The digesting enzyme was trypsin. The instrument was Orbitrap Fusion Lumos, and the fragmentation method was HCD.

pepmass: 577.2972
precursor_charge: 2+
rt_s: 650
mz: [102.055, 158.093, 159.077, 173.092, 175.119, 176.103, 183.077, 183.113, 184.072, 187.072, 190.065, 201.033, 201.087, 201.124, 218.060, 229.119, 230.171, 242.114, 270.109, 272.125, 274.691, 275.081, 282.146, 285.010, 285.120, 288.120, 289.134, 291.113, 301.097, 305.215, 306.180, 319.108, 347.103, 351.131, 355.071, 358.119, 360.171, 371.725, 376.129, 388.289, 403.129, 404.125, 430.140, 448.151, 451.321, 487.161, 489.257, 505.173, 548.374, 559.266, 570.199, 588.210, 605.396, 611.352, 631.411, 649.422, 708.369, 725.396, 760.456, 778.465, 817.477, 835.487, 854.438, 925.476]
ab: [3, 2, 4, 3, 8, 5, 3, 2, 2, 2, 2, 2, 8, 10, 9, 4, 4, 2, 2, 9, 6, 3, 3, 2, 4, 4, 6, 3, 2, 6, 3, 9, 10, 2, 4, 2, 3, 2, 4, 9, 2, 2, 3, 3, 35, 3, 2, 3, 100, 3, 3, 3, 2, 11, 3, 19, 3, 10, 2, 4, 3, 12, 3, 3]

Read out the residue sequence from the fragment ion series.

Precursor record: m/z 577.2972 | charge 2+ | neutral mass 1152.580 Da.

y ladder, starting at 19.018 for water plus a proton, read from the C-terminus:
y1 451.321: +432.303 = K(+304.21)
y2 548.374: +97.053 = P
y3 649.422: +101.048 = T
y4 778.465: +129.043 = E
y5 835.487: +57.022 = G
From the last y ion up to MH+: 318.10 = a gap (residues unknown)

From a start of one proton (1.007), the b ions read from the N-terminal end:
b2 159.077: +158.070 = possibly A + S, or G + T (order not shown)
b3 319.108: +160.031 = C(+57.02)
b4 376.129: +57.021 = G
b5 505.173: +129.044 = E
Mass difference, last b ion to MH+ minus H2O: 630.40 = a gap (residues unknown)

These singly charged ions give only part of the sequence: (158.070 Da)C(cam)GETPK(tmtpro).

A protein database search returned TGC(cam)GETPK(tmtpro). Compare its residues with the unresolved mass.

TG weighs 158.069, for the gap of 158.070.
Peptide mass: 1152.577 Da (calculated).

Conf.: 99%
Annotated peaks: 451.321: y1+; 548.374: y2+; 649.422: y3+; 778.465: y4+; 835.487: y5+; 159.077: b2+; 319.108: b3+; 376.129: b4+; 505.173: b5+; 631.411: y3-H2O+; 760.456: y4-H2O+; 817.477: y5-H2O+; 489.257: y6-H2O++; 301.097: b3-H2O+; 358.119: b4-H2O+; 487.161: b5-H2O+; 588.210: b6-H2O+; 291.113: a3+; 187.072: internal GE; 190.065: internal GC(cam)-CO; 218.060: internal GC(cam); 270.109: internal GET-H2O; 275.081: internal GC(cam)G; 288.120: internal GET; 347.103: internal C(cam)GE; 404.125: internal GC(cam)GE; 448.151: internal C(cam)GET; 102.055: E immonium; 305.215: intact tag